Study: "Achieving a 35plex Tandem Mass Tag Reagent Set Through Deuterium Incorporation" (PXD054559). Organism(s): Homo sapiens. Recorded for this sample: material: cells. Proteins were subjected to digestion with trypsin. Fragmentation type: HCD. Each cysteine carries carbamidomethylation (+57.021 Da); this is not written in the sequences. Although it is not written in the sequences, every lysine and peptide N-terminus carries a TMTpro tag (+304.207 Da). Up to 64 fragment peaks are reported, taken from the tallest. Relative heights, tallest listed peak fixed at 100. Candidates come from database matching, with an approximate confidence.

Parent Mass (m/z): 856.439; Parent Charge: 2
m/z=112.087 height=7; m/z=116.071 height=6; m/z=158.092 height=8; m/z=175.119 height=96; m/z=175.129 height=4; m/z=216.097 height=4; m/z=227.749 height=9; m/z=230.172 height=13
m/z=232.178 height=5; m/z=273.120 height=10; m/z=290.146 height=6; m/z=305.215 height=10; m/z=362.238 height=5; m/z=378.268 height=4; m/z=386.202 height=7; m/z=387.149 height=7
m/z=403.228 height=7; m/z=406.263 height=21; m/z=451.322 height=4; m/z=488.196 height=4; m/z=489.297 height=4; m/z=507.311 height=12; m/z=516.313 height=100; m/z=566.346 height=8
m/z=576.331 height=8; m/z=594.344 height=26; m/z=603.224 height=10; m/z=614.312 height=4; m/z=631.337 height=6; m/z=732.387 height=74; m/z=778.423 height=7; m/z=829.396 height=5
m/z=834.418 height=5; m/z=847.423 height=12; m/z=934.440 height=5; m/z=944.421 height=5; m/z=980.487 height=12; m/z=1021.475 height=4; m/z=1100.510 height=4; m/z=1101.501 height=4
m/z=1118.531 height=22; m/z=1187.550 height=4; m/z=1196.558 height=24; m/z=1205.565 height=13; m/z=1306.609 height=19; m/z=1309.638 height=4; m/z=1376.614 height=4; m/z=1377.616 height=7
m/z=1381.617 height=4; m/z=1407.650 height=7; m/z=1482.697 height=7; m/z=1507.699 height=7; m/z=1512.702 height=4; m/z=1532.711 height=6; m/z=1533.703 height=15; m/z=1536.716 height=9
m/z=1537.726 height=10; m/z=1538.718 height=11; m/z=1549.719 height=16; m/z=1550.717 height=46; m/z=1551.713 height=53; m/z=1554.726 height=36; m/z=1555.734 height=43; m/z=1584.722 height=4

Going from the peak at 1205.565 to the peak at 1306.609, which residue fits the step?
gap=101.044; residue=threonine (T); residue mass=101.048

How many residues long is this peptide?
13 residues in total.

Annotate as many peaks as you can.
175.119 = y1, 290.146 = y2, 403.228 = y3, 516.313 = y4, 631.337 = y5, 732.387 = y6, 847.423 = y7, 934.440 = y8, 1021.475 = y9, 1118.531 = y10, 1205.565 = y11, 1306.609 = y12, 406.263 = b1, 507.311 = b2, 594.344 = b3, 778.423 = b5, 980.487 = b7, 1196.558 = b9, 1309.638 = b10, 1537.726 = b12, 158.092 = y1-NH3, 273.120 = y2-NH3, 386.202 = y3-NH3, 614.312 = y5-NH3, 829.396 = y7-H2O, 1100.510 = y10-H2O, 1101.501 = y10-NH3, 1187.550 = y11-H2O, 489.297 = b2-H2O, 576.331 = b3-H2O, 378.268 = a1, 566.346 = a3, 387.149 = internal-PSSD, 488.196 = internal-PSSDT, 603.224 = internal-PSSDTD, 112.087 = R-NH3 immonium, 305.215 = cleaved tag, 1538.718 = b12 M+1

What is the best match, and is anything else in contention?
TTSPSSDTDLLDR [99%]